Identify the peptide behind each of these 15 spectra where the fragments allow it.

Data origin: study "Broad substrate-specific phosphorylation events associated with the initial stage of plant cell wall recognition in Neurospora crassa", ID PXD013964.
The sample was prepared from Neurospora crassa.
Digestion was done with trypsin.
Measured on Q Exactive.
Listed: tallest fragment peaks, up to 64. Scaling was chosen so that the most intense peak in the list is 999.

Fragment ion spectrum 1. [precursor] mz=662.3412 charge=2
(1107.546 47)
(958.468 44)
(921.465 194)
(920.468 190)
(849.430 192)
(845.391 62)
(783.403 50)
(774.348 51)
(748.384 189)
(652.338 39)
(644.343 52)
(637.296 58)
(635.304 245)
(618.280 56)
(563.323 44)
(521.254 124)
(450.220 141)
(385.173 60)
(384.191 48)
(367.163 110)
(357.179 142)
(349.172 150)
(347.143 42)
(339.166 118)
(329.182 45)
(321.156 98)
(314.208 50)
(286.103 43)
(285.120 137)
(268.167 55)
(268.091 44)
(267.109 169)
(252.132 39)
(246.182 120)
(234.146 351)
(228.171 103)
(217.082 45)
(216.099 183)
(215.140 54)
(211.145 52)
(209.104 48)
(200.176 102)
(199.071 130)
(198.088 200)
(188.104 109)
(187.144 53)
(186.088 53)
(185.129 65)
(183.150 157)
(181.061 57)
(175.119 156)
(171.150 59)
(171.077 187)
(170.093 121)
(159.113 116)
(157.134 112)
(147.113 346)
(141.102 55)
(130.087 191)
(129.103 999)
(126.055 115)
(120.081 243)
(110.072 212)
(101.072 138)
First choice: QSSVATINATDSK with an M+2 precursor
Posterior probability: 0.99
Ions assigned: 147.113 (y1); 234.146 (y2); 349.172 (y3); 450.220 (y4); 521.254 (y5); 635.304 (y6); 748.384 (y7); 849.430 (y8); 920.468 (y9); 216.099 (b2); 129.103 (y1-H2O); 130.087 (y1-NH3); 618.280 (y6-NH3); 198.088 (b2-H2O); 199.071 (b2-NH3); 285.120 (b3-H2O); 286.103 (b3-NH3); 384.191 (b4-H2O); 385.173 (b4-NH3); 783.403 (b8-H2O); 101.072 (a1); 188.104 (a2); 186.088 (NA internal); 187.144 (TI-CO internal); 215.140 (TI internal); 217.082 (TD internal); 329.182 (TIN internal); 921.465 (y9 13C)

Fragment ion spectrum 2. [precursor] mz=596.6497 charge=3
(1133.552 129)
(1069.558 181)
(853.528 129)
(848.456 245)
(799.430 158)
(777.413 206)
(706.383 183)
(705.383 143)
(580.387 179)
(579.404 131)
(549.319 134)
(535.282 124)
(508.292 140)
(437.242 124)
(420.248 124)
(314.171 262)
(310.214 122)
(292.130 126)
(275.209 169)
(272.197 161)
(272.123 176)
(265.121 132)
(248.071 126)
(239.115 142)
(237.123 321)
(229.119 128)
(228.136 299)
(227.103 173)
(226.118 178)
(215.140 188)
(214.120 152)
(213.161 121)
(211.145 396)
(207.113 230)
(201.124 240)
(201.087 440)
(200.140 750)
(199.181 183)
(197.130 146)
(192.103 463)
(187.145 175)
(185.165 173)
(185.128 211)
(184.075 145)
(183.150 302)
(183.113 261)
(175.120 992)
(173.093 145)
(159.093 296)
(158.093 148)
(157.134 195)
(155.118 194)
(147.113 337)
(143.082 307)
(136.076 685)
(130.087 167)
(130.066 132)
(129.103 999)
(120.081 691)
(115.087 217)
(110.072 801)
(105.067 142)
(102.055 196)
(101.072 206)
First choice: no reliable match

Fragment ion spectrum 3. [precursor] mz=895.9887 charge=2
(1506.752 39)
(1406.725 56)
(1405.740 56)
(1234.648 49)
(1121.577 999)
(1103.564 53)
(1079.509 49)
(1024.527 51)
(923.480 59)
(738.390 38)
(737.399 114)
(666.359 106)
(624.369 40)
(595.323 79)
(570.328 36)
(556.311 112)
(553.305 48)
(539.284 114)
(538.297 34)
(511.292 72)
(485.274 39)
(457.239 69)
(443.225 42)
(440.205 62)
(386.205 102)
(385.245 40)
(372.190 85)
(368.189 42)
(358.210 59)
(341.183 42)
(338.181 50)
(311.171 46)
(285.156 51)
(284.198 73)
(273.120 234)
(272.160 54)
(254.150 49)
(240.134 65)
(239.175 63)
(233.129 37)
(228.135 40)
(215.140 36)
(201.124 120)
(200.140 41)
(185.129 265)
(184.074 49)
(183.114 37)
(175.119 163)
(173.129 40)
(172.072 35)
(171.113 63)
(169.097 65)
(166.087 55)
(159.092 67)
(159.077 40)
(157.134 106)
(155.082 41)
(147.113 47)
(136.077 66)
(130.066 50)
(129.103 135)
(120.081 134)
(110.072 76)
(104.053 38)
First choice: IAVTGNIPTWAAGSLYR with an M+1 precursor
Posterior probability: 0.99
Ions assigned: 175.119 (y1); 338.181 (y2); 538.297 (y4); 595.323 (y5); 666.359 (y6); 737.399 (y7); 923.480 (y8); 1024.527 (y9); 1121.577 (y10); 1234.648 (y11); 1405.740 (y13); 1506.752 (y14); 185.129 (b2); 284.198 (b3); 385.245 (b4); 556.311 (b6); 1103.564 (y10-H2O); 539.284 (b6-NH3); 157.134 (a2); 159.077 (TG internal); 171.113 (AV internal); 172.072 (GN internal); 173.129 (VT-CO internal); 183.114 (VT-H2O internal); 200.140 (NI-CO internal); 201.124 (VT internal); 228.135 (NI internal); 254.150 (AVT-H2O internal); 272.160 (AVT internal); 273.120 (TGN internal); 285.156 (GNI internal); 372.190 (VTGN internal); 386.205 (TGNI internal); 136.077 (imm Y); 159.092 (imm W)

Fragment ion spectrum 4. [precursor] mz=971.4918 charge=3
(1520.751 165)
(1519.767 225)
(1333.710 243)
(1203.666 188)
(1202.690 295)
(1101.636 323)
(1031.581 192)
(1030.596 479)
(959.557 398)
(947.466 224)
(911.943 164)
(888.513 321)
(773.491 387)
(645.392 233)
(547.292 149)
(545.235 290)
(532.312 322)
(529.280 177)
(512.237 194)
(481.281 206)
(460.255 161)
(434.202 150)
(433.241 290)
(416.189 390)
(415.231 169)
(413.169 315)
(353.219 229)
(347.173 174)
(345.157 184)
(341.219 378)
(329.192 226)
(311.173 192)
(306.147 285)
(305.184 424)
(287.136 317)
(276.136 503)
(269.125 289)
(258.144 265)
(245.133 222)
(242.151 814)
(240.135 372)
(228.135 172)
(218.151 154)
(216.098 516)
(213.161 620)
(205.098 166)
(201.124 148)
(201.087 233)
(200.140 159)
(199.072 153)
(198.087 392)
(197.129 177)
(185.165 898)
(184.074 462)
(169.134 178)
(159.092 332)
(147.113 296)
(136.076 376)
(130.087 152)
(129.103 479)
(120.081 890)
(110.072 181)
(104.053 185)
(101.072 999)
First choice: VLQSAFGALMASSEADMTAAADKLVQSAK with an M+1 precursor
Posterior probability: 0.99
Ions assigned: 147.113 (y1); 218.151 (y2); 305.184 (y3); 433.241 (y4); 532.312 (y5); 645.392 (y6); 773.491 (y7); 888.513 (y8); 959.557 (y9); 1030.596 (y10); 1101.636 (y11); 1202.690 (y12); 1333.710 (y13); 1519.767 (y15); 911.943 (y18 2+); 947.466 (y19 2+); 213.161 (b2); 341.219 (b3); 129.103 (y1-H2O); 130.087 (y1-NH3); 200.140 (y2-H2O); 201.124 (y2-NH3); 415.231 (y4-H2O); 258.144 (y5-NH3 2+); 481.281 (b5-H2O); 185.165 (a2); 198.087 (QS-H2O internal); 201.087 (EA internal); 205.098 (FG internal); 216.098 (QS internal); 228.135 (VQ internal); 242.151 (LQ internal); 245.133 (LM internal); 269.125 (QSA-H2O internal); 276.136 (AFG internal); 287.136 (QSA internal); 306.147 (SAF internal); 347.173 (AFGA internal); 434.202 (QSAF internal); 101.072 (imm Q); 104.053 (imm M); 120.081 (imm F)

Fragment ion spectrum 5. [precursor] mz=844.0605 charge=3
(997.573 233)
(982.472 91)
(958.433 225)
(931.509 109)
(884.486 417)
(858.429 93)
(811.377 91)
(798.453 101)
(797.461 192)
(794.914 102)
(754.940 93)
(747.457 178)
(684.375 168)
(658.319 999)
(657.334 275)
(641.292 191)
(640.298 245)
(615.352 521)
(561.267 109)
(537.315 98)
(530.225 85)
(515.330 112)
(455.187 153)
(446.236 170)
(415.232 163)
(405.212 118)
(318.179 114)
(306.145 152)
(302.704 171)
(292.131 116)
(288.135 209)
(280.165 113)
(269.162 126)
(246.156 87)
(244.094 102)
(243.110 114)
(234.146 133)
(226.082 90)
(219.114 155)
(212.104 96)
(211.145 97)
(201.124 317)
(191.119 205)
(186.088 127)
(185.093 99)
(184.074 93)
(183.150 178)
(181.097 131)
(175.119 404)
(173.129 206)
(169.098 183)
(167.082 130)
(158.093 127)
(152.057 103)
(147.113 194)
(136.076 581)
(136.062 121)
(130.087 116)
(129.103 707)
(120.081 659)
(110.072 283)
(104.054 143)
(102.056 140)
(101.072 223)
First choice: SSMSLHSVEYQNALSLS(+79.97)PITER with an M+1 precursor
Posterior probability: 0.85
Ions assigned: 175.119 (y1); 405.212 (y3); 615.352 (y5); 982.472 (y8); 958.433 (b9); 158.093 (y1-NH3); 684.375 (y6-H3PO4); 797.461 (y7-H3PO4); 884.486 (y8-H3PO4); 997.573 (y9-H3PO4); 811.377 (b8-H2O); 101.072 (imm Q); 102.056 (imm E); 104.054 (imm M); 110.072 (imm H); 136.076 (imm Y)

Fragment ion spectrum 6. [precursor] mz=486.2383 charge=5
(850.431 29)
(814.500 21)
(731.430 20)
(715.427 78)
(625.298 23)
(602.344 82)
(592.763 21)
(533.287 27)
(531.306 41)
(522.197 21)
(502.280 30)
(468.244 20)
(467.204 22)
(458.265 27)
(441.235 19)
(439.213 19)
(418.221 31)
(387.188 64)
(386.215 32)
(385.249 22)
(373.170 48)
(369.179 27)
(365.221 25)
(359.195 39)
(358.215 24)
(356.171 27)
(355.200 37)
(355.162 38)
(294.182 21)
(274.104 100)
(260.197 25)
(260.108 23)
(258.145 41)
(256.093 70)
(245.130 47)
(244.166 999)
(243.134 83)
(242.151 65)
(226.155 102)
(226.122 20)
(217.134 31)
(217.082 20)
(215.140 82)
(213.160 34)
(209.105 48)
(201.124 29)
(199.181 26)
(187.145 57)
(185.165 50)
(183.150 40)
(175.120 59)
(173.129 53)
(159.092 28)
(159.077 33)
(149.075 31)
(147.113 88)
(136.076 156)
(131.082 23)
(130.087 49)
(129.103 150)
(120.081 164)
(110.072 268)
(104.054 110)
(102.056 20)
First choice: MQFAHPDGDHLTLLNAYHAFK with an M+1 precursor
Posterior probability: 0.85
Ions assigned: 147.113 (y1); 294.182 (y2); 365.221 (y3); 502.280 (y4); 850.431 (y7); 260.108 (b2); 129.103 (y1-H2O); 130.087 (y1-NH3); 243.134 (y4-NH3 2+); 356.171 (FAH internal); 522.197 (PDGDH internal); 104.054 (imm M); 110.072 (imm H); 120.081 (imm F); 136.076 (imm Y)

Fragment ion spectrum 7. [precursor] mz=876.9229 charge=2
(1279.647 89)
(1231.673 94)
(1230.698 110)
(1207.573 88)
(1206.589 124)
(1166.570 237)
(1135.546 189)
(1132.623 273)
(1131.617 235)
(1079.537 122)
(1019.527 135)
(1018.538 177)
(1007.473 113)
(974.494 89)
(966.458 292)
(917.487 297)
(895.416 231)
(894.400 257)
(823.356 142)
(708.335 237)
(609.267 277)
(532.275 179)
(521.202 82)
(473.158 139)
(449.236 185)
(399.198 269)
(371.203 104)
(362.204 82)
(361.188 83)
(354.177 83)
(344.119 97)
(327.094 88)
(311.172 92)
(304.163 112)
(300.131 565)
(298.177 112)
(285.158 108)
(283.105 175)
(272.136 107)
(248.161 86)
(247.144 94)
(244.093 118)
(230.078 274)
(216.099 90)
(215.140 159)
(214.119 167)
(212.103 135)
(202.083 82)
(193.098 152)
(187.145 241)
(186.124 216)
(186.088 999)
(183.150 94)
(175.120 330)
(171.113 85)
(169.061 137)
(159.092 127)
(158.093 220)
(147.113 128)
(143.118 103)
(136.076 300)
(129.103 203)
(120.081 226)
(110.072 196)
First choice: NANVFAGAIADVC(+57.02)SNTK with an M+1 precursor
Posterior probability: 0.99
Ions assigned: 147.113 (y1); 248.161 (y2); 362.204 (y3); 449.236 (y4); 609.267 (y5); 708.335 (y6); 823.356 (y7); 894.400 (y8); 1135.546 (y11); 1206.589 (y12); 186.088 (b2); 300.131 (b3); 399.198 (b4); 129.103 (y1-H2O); 169.061 (b2-NH3); 283.105 (b3-NH3); 158.093 (a2); 272.136 (a3); 371.203 (a4); 285.158 (ANV internal); 361.188 (NVF internal); 120.081 (imm F)

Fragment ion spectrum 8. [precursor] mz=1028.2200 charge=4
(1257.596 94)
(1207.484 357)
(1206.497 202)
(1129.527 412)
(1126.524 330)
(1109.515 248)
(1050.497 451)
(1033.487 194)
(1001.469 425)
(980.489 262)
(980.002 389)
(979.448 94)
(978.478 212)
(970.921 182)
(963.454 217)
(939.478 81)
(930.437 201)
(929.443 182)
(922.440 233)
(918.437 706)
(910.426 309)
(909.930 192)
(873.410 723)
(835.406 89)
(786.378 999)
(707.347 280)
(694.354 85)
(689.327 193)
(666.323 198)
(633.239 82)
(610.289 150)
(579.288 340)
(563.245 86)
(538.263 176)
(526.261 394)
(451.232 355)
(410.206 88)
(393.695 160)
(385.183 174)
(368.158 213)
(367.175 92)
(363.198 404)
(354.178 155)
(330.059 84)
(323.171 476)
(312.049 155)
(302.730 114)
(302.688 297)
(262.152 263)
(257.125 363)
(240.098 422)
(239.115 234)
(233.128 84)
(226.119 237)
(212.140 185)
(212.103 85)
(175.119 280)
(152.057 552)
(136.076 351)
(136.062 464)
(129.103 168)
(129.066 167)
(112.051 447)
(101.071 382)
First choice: QS(+79.97)PTRPNEYAPPQSQQQQQPPQQQQQQSPYYTSR with an M+1 precursor
Posterior probability: 0.80
Other contenders: QSPT(+79.97)RPNEYAPPQSQQQQQPPQQQQQQSPYYTSR with an M+1 precursor - 0.10
The site of the modification is ambiguous.
Ions assigned, assuming the first: 175.119 (y1); 262.152 (y2); 363.198 (y3); 526.261 (y4); 689.327 (y5); 786.378 (y6); 393.695 (y6 2+); 873.410 (y7); 1001.469 (y8); 1129.527 (y9); 1257.596 (y10); 918.437 (y15 2+); 385.183 (y6-NH3 2+); 909.930 (y15-NH3 2+); 633.239 (b5-NH3); 1126.524 (b10-H3PO4); 1206.497 (b10-H2O); 1207.484 (b10-NH3); 101.071 (a1); 212.103 (PN internal); 226.119 (PQ internal); 257.125 (QQ internal); 323.171 (PPQ internal); 354.178 (QQP internal); 410.206 (PPQS internal); 451.232 (QQPP internal); 538.263 (PPQSQ internal); 579.288 (PPQQQ internal); 666.323 (PPQSQQ internal); 707.347 (PPQQQQ internal); 136.076 (imm Y); 910.426 (y15-NH3 2+ 13C)

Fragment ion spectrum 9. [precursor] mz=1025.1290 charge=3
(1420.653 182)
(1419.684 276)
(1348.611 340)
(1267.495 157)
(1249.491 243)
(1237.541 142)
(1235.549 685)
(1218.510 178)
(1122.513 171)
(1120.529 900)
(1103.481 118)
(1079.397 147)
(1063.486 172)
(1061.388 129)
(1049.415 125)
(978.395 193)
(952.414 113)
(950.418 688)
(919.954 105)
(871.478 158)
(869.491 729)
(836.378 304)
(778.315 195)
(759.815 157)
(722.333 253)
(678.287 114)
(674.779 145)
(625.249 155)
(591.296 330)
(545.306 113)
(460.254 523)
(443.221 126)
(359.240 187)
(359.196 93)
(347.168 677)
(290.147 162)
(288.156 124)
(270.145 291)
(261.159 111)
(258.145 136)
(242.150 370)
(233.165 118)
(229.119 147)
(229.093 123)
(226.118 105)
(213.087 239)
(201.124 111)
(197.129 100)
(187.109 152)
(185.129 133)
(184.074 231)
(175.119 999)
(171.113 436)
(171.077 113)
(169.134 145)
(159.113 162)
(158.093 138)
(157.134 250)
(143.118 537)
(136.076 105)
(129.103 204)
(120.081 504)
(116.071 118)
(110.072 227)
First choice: GIAFC(+57.02)EYHDSSVTSVAIDGLNNMMLGDR with an M+1 precursor
Posterior probability: 0.99
Ions assigned: 175.119 (y1); 290.147 (y2); 347.168 (y3); 460.254 (y4); 591.296 (y5); 722.333 (y6); 836.378 (y7); 950.418 (y8); 1063.486 (y9); 1120.529 (y10); 1235.549 (y11); 1348.611 (y12); 1419.684 (y13); 171.113 (b2); 242.150 (b3); 678.287 (b6); 978.395 (b8); 1267.495 (b11); 158.093 (y1-NH3); 443.221 (y4-NH3); 1103.481 (y10-NH3); 1218.510 (y11-NH3); 1249.491 (b11-H2O); 625.249 (b11-H2O 2+); 674.779 (b12-H2O 2+); 143.118 (a2); 157.134 (IA-CO internal); 159.113 (SV-CO internal); 185.129 (IA internal); 187.109 (SV internal); 201.124 (VT internal); 229.093 (NN internal); 229.119 (ID internal); 258.145 (SVA internal); 270.145 (SVT-H2O internal); 288.156 (SVT internal); 110.072 (imm H); 120.081 (imm F); 136.076 (imm Y)

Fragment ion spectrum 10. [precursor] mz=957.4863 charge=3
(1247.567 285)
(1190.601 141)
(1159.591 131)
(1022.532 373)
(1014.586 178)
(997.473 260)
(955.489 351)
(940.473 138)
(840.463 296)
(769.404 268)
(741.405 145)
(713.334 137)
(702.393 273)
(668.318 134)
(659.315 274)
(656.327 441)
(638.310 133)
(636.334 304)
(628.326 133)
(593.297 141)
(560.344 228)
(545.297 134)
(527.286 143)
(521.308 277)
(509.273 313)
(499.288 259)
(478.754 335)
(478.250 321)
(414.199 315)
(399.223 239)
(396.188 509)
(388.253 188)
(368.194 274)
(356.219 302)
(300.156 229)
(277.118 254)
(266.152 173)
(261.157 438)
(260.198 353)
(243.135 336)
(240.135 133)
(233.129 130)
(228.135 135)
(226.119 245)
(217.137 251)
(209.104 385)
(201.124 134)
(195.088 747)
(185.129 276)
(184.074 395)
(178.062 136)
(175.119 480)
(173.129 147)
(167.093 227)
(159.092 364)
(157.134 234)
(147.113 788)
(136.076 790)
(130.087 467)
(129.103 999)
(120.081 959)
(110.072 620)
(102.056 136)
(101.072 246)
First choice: GHLDGFRVDKDGNIWHALYDGGSVIK with an M+1 precursor
Posterior probability: 0.70
Ions assigned: 147.113 (y1); 260.198 (y2); 560.344 (y6); 1022.532 (y10); 1159.591 (y11); 195.088 (b2); 997.473 (b9); 129.103 (y1-H2O); 130.087 (y1-NH3); 1247.567 (b23-NH3 2+); 167.093 (a2); 110.072 (imm H); 120.081 (imm F); 136.076 (imm Y); 159.092 (imm W)

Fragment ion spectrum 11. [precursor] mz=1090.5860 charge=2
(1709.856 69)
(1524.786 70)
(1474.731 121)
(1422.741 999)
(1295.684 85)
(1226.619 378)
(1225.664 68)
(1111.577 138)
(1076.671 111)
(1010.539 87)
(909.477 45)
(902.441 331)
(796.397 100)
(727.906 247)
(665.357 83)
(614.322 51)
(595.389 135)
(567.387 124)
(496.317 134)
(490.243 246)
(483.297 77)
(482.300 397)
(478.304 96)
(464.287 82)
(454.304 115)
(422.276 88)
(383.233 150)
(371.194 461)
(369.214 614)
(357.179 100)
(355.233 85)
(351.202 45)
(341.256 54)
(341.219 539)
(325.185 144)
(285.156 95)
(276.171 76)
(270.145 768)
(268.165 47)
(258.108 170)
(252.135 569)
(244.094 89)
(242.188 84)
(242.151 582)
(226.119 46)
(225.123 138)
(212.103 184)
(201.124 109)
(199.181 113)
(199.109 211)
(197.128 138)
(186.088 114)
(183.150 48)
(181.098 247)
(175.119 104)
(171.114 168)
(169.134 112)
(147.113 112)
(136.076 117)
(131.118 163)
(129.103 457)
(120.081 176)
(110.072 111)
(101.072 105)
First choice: IQEVGQGTAALTTLMNEFKK with an M+1 precursor
Posterior probability: 0.98
Ions assigned: 147.113 (y1); 422.276 (y3); 665.357 (y5); 796.397 (y6); 909.477 (y7); 1010.539 (y8); 1111.577 (y9); 1295.684 (y11); 1524.786 (y14); 1709.856 (y16); 242.151 (b2); 371.194 (b3); 129.103 (y1-H2O); 225.123 (b2-NH3); 120.081 (imm F)

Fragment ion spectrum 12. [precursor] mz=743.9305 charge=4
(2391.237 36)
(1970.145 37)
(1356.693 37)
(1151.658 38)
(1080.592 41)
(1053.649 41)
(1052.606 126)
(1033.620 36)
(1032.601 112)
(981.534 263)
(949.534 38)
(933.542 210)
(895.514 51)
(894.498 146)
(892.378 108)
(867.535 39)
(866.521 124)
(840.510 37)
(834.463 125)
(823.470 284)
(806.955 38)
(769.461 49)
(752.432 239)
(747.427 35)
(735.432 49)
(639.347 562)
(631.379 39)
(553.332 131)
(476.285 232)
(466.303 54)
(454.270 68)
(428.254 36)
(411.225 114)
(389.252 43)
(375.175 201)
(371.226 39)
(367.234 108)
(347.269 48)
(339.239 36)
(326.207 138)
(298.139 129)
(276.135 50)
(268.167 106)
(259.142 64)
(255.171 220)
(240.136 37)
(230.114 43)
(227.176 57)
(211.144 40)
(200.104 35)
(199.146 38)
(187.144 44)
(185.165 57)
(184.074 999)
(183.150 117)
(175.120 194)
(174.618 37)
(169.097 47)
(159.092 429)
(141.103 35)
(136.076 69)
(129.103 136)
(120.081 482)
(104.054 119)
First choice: IKTIPAELWPLGVVVGFAVSAAIYSITR with an M+1 precursor
Posterior probability: 0.90
Ions assigned: 175.120 (y1); 389.252 (y3); 476.285 (y4); 639.347 (y5); 752.432 (y6); 823.470 (y7); 894.498 (y8); 981.534 (y9); 1080.592 (y10); 1151.658 (y11); 866.521 (b8); 1052.606 (b9); 259.142 (y2-NH3); 326.207 (b3-NH3); 735.432 (b7-H2O); 141.103 (PA-CO internal); 169.097 (PA internal); 183.150 (IP-CO internal); 199.146 (VV internal); 211.144 (IP internal); 230.114 (SAA internal); 268.167 (PLG internal); 276.135 (GFA internal); 298.139 (PAE internal); 367.234 (PLGV internal); 411.225 (IPAE internal); 466.303 (PLGVV internal); 120.081 (imm F); 136.076 (imm Y); 159.092 (imm W)

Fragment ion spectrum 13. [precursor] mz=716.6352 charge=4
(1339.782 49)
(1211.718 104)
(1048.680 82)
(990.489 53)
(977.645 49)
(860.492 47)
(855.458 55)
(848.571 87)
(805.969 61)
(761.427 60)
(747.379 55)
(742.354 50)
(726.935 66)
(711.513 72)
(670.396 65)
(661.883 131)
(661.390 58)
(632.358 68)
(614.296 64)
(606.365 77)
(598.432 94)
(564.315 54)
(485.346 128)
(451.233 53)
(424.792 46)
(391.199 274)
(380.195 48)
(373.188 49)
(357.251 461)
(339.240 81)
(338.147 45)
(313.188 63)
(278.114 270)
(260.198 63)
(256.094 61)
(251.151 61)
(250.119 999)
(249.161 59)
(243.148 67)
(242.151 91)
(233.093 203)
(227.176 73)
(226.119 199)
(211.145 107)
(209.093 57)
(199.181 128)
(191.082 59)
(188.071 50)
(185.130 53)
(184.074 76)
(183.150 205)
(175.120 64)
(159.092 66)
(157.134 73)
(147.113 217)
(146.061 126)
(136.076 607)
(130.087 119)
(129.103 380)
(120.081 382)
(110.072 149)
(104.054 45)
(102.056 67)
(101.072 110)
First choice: NYLLNKDEFDSAIQYAEHILKPIK with an M+1 precursor
Posterior probability: 0.98
Ions assigned: 147.113 (y1); 260.198 (y2); 357.251 (y3); 485.346 (y4); 598.432 (y5); 711.513 (y6); 848.571 (y7); 424.792 (y7 2+); 1211.718 (y10); 606.365 (y10 2+); 1339.782 (y11); 670.396 (y11 2+); 726.935 (y12 2+); 805.969 (y14 2+); 278.114 (b2); 391.199 (b3); 990.489 (b8); 129.103 (y1-H2O); 130.087 (y1-NH3); 339.240 (y3-H2O); 661.390 (y11-H2O 2+); 661.883 (y11-NH3 2+); 373.188 (b3-H2O); 250.119 (a2); 157.134 (AI-CO internal); 183.150 (PI-CO internal); 185.130 (AI internal); 199.181 (LL-CO internal); 211.145 (PI internal); 227.176 (LL internal); 242.151 (IQ internal); 243.148 (NK internal); 251.151 (HI internal); 313.188 (AIQ internal); 338.147 (AEH internal); 380.195 (EHI internal); 451.233 (AEHI internal); 101.072 (imm Q); 102.056 (imm E); 110.072 (imm H); 120.081 (imm F); 136.076 (imm Y)

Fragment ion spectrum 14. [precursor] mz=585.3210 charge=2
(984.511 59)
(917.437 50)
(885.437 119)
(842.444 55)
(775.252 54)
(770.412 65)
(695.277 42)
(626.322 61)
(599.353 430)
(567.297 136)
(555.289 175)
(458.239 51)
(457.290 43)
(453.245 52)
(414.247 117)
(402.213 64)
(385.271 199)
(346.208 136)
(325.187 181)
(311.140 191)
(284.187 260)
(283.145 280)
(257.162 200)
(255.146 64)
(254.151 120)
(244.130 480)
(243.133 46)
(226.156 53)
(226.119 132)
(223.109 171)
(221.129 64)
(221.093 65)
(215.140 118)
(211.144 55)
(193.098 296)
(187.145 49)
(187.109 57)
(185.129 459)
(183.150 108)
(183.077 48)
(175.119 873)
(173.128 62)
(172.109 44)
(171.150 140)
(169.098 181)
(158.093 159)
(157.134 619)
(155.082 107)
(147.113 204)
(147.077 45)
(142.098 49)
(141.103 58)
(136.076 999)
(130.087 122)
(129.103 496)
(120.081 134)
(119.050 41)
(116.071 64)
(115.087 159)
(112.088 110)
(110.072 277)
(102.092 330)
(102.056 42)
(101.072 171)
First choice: ALVDGNPGVAQK with an M+1 precursor
Posterior probability: 0.99
Ions assigned: 147.113 (y1); 346.208 (y3); 599.353 (y6); 770.412 (y8); 885.437 (y9); 984.511 (y10); 185.129 (b2); 129.103 (y1-H2O); 130.087 (y1-NH3); 257.162 (y2-H2O); 157.134 (a2); 254.151 (PGV internal); 325.187 (PGVA internal); 453.245 (PGVAQ internal); 101.072 (imm Q)

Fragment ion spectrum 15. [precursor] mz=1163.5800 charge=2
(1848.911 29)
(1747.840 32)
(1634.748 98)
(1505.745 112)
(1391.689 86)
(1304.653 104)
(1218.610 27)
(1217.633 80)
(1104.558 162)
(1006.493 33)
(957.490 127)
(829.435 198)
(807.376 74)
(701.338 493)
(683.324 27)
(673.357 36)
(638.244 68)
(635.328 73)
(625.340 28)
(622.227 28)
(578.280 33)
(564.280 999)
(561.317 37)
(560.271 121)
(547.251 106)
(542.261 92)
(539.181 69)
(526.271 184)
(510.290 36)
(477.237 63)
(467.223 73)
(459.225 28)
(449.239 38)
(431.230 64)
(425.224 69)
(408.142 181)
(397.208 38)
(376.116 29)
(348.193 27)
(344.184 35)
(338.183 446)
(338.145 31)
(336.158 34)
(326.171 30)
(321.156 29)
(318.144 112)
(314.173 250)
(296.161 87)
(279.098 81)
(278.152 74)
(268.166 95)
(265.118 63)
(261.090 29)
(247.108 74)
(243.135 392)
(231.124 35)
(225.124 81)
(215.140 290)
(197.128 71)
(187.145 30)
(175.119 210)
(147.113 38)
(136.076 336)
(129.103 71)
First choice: ELAYTLENSSLFQKHPEYR with an M+1 precursor
Posterior probability: 0.99
Ions assigned: 175.119 (y1); 338.183 (y2); 467.223 (y3); 564.280 (y4); 701.338 (y5); 829.435 (y6); 957.490 (y7); 1104.558 (y8); 1217.633 (y9); 1304.653 (y10); 1391.689 (y11); 1505.745 (y12); 1848.911 (y15); 1006.493 (y16 2+); 243.135 (b2); 314.173 (b3); 477.237 (b4); 578.280 (b5); 321.156 (y2-NH3); 547.251 (y4-NH3); 683.324 (y5-H2O); 225.124 (b2-H2O); 296.161 (b3-H2O); 459.225 (b4-H2O); 560.271 (b5-H2O); 673.357 (b6-H2O); 215.140 (a2); 449.239 (a4); 247.108 (YT-H2O internal); 265.118 (YT internal); 318.144 (AYT-H2O internal); 326.171 (TLE-H2O internal); 336.158 (AYT internal); 344.184 (TLE internal); 348.193 (LAY internal); 136.076 (imm Y)